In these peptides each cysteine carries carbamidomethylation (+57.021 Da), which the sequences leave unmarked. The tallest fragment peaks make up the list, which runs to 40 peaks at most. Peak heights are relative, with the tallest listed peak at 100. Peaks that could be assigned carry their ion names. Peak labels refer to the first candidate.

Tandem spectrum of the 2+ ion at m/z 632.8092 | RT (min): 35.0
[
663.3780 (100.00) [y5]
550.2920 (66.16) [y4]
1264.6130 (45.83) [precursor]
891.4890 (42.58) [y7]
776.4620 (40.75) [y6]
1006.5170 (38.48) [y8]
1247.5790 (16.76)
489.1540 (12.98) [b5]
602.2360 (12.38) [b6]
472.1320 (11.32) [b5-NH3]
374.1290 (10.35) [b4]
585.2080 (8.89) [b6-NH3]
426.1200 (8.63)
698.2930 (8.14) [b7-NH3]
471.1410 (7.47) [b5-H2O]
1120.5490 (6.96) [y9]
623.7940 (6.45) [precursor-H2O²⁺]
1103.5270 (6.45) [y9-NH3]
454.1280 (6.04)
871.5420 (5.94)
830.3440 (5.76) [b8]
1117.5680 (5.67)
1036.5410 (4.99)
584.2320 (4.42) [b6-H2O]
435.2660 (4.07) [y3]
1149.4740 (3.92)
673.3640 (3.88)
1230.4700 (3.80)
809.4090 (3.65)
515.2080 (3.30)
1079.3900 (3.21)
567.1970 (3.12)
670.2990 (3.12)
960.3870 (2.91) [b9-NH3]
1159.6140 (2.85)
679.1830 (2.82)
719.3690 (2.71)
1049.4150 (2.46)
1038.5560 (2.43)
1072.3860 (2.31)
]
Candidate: SGNDDLIDFIR
Match confidence: 99%
Modifications: none
Calculated mass: 1263.6095 Da
Precursor error: -4.5 ppm
Explained intensity: 83%
Measured neutral mass: 1263.604 Da

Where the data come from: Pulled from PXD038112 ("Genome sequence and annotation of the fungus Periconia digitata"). Sample: Periconia digitata. Sample details: strain: Y3 (CNCM I-4278); material: mycelium. The proteins had been digested by trypsin. MS instrument: timsTOF Pro.